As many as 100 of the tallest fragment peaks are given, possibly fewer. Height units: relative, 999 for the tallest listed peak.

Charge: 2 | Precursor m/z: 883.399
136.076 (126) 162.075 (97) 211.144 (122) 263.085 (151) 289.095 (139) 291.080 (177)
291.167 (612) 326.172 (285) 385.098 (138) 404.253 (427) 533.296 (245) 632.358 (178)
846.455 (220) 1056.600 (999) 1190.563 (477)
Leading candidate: C[Carbamidomethyl]FGDDDPIDVVEIGSK, 0.90
Chemical formula: C75H116N18O29S; Monoisotopic mass: 1764.7876 Da; Explained intensity: 70%; Bonds covered: 6 of 15; Measured neutral mass: 1764.783 Da; Order not fixed by the main ion series: C1-D6, P7-I8, D9-V10, G14-K16
Interpreted peaks:
- 291.167: y3
- 404.253: y4
- 533.296: y5
- 632.358: y6
- 846.455: y8
- 1056.600: y10
- 211.144: int PI
- 326.172: int DPI

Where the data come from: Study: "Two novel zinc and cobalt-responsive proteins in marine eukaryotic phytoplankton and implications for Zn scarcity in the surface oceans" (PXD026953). Recorded for this sample: organism: Thalassiosira pseudonana; strain: CCMP1335; material: whole cells; treatment: zinc added (no cobalt); time: log phase; medium: EDTA-buffered trace metal seawater medium. Cleaved with trypsin. These spectra were measured on Q Exactive.